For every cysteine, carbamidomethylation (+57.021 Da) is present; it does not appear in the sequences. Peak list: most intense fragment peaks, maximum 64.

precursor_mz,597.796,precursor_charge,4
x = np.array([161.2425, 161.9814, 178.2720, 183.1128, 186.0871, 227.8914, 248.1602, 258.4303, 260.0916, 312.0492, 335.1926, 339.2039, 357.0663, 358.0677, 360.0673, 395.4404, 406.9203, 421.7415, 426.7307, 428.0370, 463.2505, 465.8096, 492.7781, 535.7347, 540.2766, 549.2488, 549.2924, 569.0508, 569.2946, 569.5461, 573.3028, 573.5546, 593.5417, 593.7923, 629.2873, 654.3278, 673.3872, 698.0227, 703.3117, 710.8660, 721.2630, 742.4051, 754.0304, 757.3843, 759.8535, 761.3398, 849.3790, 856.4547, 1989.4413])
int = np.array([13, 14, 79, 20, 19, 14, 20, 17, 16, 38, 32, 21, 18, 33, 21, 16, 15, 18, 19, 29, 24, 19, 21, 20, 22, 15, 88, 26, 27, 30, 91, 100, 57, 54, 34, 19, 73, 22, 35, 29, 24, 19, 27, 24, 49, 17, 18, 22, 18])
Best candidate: KANAEDKLLCYKNS[Phospho]PIQSTK, confident, 99%
Mods: phosphorylation on S14
Calculated mass: 2387.1556 Da
Backbone bonds with an ion: 9 of 19
Neutral mass: 2387.155 Da
Stretches of unproven order: A2-D6, C10-S14, P15-I16, T19-K20
Fragment ions:
- 573.5546: prec-H3PO4^4 iso1
- 573.3028: prec-H3PO4^4
- 673.3872: y6
- 593.5417: prec-NH3^4
- 593.7923: prec-NH3^4 iso1
- 759.8535: y12^2
- 703.3117: y11^2
- 629.2873: b6
- 335.1926: y3
- 710.8660: y12-H3PO4^2
- 754.0304: y19^3
- 463.2505: y4
- 757.3843: b7
- 856.4547: y8-H3PO4
- 492.7781: y9-H3PO4^2
- 339.2039: PIQ internal
- 248.1602: y2
- 183.1128: b2-NH3
- 742.4051: y7-H3PO4
- 426.7307: b8-H2O^2
- 654.3278: y11-H3PO4^2
- 186.0871: AN internal

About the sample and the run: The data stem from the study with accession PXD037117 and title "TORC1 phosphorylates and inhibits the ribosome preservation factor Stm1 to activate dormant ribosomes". Species in the dataset: Saccharomyces cerevisiae and Homo sapiens. Recorded for this sample: extract: phosphopeptides (Fe(III)-IMAC enrichment). Instrument for these spectra: Orbitrap Fusion Lumos.